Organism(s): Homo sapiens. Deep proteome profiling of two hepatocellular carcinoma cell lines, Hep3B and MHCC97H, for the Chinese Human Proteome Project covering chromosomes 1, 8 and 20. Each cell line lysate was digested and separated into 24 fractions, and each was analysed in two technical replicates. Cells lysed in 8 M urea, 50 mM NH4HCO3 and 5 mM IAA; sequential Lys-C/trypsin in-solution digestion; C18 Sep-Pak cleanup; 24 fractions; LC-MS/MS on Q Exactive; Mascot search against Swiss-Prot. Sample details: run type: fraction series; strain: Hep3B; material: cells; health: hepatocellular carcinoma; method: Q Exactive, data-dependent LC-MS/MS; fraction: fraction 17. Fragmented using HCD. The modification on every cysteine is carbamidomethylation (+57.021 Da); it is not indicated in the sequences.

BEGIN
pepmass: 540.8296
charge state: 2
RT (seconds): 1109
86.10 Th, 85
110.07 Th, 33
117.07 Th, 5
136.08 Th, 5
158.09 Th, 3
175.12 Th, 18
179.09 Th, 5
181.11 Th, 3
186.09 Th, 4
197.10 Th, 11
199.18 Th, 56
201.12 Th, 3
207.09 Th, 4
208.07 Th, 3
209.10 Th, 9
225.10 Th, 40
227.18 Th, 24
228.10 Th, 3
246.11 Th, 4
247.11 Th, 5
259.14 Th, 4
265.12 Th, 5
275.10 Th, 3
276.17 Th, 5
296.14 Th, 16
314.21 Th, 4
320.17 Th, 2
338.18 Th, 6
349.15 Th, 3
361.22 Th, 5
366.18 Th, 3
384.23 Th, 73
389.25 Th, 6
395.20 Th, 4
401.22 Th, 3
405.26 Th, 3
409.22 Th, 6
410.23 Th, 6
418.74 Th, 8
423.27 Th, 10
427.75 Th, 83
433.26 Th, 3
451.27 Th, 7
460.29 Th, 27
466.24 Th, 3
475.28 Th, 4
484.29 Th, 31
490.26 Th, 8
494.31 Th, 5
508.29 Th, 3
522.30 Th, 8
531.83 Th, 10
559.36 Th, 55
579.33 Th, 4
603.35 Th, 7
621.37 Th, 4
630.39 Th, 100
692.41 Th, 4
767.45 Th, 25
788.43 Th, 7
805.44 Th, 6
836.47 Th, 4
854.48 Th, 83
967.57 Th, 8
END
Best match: ILSHAVALTR [0.99]
Modified residues: none
Calculated mass: 1079.6451 Da
Bond coverage: 9 of 9
Taxon: Homo sapiens
Precursor neutral mass: 1079.645 Da
Residues the ladder does not order: none
Matched peaks: 86.10 [immonium L/I] | 110.07 [immonium H] | 158.09 [y1-17] | 175.12 [y1] | 181.11 [int. HA-28] | 197.10 [int. SH-28] | 199.18 [a2] | 201.12 [int. LS] | 207.09 [int. SH-18] | 209.10 [int. HA] | 225.10 [int. SH] | 227.18 [b2] | 259.14 [y2-17] | 276.17 [y2] | 296.14 [int. SHA] | 314.21 [b3] | 320.17 [int. LSH-18] | 338.18 [int. LSH] | 384.23 [y7^2+] | 389.25 [y3] | 395.20 [int. SHAV] | 409.22 [int. LSHA] | 418.74 [y8-18^2+] | 423.27 [a4] | 427.75 [y8^2+] | 433.26 [b4-18] | 451.27 [b4] | 460.29 [y4] | 475.28 [y9-18^2+] | 484.29 [y9^2+] | 494.31 [a5] | 522.30 [b5] | 531.83 [p-18^2+] | 559.36 [y5] | 621.37 [b6] | 630.39 [y6] | 692.41 [b7] | 767.45 [y7] | 836.47 [y8-18] | 854.48 [y8] | 967.57 [y9]